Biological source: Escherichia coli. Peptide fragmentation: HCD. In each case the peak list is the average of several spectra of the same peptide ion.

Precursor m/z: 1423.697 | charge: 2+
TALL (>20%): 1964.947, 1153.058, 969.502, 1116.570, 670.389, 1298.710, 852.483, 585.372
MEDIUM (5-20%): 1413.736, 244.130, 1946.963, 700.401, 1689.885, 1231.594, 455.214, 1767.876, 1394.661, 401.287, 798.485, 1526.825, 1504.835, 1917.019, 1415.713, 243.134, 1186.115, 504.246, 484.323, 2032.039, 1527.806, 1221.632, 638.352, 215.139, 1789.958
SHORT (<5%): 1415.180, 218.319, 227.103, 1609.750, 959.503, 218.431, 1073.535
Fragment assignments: 401.287 is y3; 670.389 is y6; 798.485 is y7; 1298.710 is y12; 1413.736 is y13; 1526.825 is y14; 1689.885 is y15; 1917.019 is y18; 2032.039 is y19; 1186.115 is y22^2+; 1221.632 is y23^2+; 1415.180 is p-NH3^2+; 455.214 is internal-PEID; 1527.806 is y14 M+1
Call: SMADAPEIDGAVYLN(+0.98)GETNVKPGDILR [90%]
Molecular formula: C122H196N32O44S
Calculated monoisotopic mass: 2845.3804 Da
Explained intensity: 28%
Backbone bonds with an ion: 11 of 26
Protein match: Ribosomal protein uS12 methylthiotransferase RimO (rimO, P0AEI4)
Order not shown by the fragments: S1-D4, P6-I8, G10-V12, G16-V20, P22-D24, I25-R27